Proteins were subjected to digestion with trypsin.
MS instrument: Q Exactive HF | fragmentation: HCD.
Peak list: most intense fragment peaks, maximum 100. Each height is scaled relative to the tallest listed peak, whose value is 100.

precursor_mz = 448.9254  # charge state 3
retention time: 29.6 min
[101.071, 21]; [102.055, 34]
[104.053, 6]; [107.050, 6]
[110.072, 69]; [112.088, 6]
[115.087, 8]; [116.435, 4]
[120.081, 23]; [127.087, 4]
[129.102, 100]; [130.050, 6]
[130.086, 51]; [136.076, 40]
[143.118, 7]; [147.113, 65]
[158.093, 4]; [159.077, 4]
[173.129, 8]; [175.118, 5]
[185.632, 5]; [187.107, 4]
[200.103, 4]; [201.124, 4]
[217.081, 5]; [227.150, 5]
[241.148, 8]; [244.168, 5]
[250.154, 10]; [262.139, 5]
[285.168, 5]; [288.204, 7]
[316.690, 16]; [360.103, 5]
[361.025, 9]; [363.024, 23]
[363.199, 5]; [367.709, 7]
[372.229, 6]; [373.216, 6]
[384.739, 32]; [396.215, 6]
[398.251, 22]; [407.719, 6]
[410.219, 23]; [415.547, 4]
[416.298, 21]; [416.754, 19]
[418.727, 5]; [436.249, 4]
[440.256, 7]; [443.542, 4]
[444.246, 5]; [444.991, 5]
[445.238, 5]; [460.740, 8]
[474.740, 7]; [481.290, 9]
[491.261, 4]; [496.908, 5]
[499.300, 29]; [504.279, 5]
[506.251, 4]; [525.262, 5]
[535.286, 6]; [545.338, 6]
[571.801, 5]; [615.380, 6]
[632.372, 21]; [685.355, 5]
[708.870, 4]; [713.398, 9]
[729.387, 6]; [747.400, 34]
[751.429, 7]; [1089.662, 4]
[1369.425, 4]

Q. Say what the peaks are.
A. 147.113 y1 | 416.298 y3 | 545.338 y4 | 632.372 y5 | 316.690 y5++ | 747.400 y6 | 285.168 b2 | 398.251 b3 | 499.300 b4 | 250.154 b4++ | 713.398 b6 | 129.102 y1-H2O | 130.086 y1-NH3 | 729.387 y6-H2O | 481.290 b4-H2O | 241.148 b4-H2O++ | 101.071 immonium Q | 102.055 immonium E | 112.088 immonium R-NH3

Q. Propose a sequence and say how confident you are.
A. RQITVDSELRK [confident]

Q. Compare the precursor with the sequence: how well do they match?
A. The calculated m/z equals 448.9246; accordingly, the error equals +1.7 ppm.